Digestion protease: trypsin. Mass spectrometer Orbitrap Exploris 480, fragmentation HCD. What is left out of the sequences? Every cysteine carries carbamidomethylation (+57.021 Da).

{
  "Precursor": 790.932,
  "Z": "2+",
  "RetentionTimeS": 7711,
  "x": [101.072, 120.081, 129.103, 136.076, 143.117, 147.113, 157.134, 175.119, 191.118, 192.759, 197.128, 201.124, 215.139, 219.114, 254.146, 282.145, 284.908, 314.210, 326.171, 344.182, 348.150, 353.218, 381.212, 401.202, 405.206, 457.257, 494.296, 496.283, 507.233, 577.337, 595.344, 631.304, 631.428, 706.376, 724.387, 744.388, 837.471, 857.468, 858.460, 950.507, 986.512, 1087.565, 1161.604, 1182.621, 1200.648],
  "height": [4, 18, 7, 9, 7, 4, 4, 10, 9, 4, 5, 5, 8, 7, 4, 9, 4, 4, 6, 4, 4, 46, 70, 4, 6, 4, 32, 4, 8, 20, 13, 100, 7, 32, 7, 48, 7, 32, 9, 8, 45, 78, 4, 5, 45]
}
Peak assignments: 101.072 (Q immonium), 175.119 (y1+), 197.128 (int. LT-H2O), 215.139 (int. LT), 254.146 (a3+), 282.145 (b3+), 314.210 (int. VLT), 326.171 (int. LTE-H2O), 344.182 (int. LTE), 353.218 (a4+), 381.212 (b4+), 405.206 (y3+), 494.296 (b5+), 577.337 (b6-H2O+), 595.344 (b6+), 631.304 (y5+), 706.376 (b7-H2O+), 724.387 (b7+), 744.388 (y6+), 837.471 (b8+), 857.468 (y7+), 986.512 (y8+), 1087.565 (y9+), 1182.621 (y10-H2O+), 1200.648 (y10+)
Top candidate: [Gln->pyro-Glu]-QVAVLTEILPETER [0.99]
Chemical formula: C70H117N17O24
Calculated mass: 1579.8457 Da
Explained intensity: 83%
Residues whose order the peaks leave open: Q1-A3, P10-E11, T12-E13